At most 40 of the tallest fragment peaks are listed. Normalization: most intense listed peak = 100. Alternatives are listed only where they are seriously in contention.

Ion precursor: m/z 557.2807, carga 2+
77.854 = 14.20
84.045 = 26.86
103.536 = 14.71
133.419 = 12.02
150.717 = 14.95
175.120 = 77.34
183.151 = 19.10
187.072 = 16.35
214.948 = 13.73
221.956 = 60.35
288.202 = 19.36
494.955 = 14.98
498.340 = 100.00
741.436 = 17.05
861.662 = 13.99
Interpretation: EGADDQPILR 99%
PTMs: none | Chemical formula: C46H76N14O18 | Calculated mass: 1112.5462 Da | Bond coverage: 5 of 9 | Protein: Cyanovirin-N domain-containing protein (SMACR_00708, A0A8S8ZT63) | Location: 70-79 | Taxon: Sordaria macrospora | Residues the ladder does not order: E1-G2, A3-D4, D5-Q6, P7-I8
Matched peaks: 498.340: y4, 175.120: y1, 84.045: imm(E-H2O), 288.202: y2, 741.436: y6, 187.072: b2

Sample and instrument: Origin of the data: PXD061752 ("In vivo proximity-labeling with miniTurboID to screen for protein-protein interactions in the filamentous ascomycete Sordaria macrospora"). Organism: Sordaria macrospora. The sample: material: mycelium, biotin affinity-enriched proteins; medium: Biomalt maize medium. Cleaved with trypsin. What were the spectra measured on? Q Exactive HF. The software merged each recognised isotope cluster into one peak at charge 1.